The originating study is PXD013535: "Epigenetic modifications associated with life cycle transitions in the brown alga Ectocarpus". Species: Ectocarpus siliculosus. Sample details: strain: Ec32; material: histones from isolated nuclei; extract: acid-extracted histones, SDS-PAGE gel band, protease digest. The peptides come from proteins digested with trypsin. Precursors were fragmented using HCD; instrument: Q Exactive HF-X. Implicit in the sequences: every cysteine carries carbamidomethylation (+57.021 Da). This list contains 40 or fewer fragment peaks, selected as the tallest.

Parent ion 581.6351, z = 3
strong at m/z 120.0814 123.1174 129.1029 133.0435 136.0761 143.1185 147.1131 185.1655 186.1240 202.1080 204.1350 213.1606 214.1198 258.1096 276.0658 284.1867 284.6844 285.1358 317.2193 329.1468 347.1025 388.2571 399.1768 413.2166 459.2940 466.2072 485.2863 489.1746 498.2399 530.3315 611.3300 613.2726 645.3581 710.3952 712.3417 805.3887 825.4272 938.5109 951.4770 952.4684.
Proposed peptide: LVFHNVDLCDAAALGK 99%
Formula: C77H123N21O23S
Share of listed intensity explained: 79%
Cleavages seen: 12 of 15
From protein: UDP-glucose 4-epimerase (Esi_0132_0038, D8LEL5)
Stretches of unproven order: L1-V2, F3-N5
Assigned peaks: 120.0814 -> imm(F); 129.1029 -> y1-H2O; 133.0435 -> imm(C(cam)); 147.1131 -> y1; 185.1655 -> a2; 186.1240 -> y2-H2O; 204.1350 -> y2; 213.1606 -> b2; 214.1198 -> NV internal; 258.1096 -> DAA internal; 276.0658 -> CD internal; 285.1358 -> FH internal; 317.2193 -> y3; 329.1468 -> NVD internal; 347.1025 -> CDA internal; 388.2571 -> y4; 399.1768 -> FHN internal; 413.2166 -> b7(2+); 459.2940 -> y5; 466.2072 -> HNVD internal; 530.3315 -> y6; 611.3300 -> b5; 645.3581 -> y7; 710.3952 -> b6; 805.3887 -> y8; 825.4272 -> b7; 938.5109 -> b8